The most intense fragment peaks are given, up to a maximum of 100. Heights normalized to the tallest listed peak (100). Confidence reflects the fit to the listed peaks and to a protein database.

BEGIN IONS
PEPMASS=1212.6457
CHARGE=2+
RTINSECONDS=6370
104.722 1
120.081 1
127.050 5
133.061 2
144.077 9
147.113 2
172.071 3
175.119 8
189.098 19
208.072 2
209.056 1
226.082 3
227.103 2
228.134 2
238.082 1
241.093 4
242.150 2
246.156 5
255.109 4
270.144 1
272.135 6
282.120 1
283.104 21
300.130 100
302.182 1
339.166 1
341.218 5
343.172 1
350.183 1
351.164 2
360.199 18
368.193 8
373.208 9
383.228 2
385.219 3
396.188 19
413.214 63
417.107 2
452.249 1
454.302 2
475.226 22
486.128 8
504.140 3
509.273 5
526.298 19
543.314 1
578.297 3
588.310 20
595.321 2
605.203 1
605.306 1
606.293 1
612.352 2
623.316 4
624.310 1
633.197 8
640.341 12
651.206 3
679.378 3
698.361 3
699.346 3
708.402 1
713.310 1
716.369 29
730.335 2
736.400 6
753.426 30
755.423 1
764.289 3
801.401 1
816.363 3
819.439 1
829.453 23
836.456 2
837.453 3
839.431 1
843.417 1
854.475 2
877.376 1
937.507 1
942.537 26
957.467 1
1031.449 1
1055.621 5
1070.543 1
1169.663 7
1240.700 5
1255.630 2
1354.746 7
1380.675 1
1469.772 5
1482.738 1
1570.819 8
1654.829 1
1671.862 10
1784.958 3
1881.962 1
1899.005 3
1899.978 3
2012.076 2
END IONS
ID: (+57.02)-NQILNLTTDNANILLQIDNAR [likely, 75%]
Neutral mass: 2423.277 Da
Assignments:
b2 300.130
b3 413.214
b6 753.426
y6 716.369
y8 942.537
y7 829.453
y4 475.226
b2-NH3 283.104
y5 588.310
b3-NH3 396.188
b4 526.298
y3 360.199
b5 640.341
y15 1671.862
a1 144.077
y1 175.119
y14 1570.819
y10 1169.663
y12 1354.746
a2 272.135
b6-NH3 736.400
b4-NH3 509.273
y13 1469.772
int ILN 341.218
y2 246.156
y9 1055.621
y11 1240.700
b5-NH3 623.316
a3 385.219
y17 1899.005
y16 1784.958
y6-NH3 699.346
b1 172.071
y6-H2O 698.361
b7-NH3 837.453
int ILNL 454.302
int LN 228.134
b11 1255.630
y18 2012.076
int QI 242.150
b7 854.475
b7-H2O 836.456
y15-NH3 1654.829
b9 1070.543
y3-NH3 343.172
b2-H2O 282.120
b8-H2O 937.507
y17-NH3 1881.962

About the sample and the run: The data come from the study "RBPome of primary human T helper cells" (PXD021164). The analysed material came from Homo sapiens. Experimental condition: material: induced regulatory CD4+ T cells; treatment: UV crosslinking; extract: oligo-dT RNA interactome capture eluate, RNase treated. enzyme=trypsin. Setup: Q Exactive HF, HCD.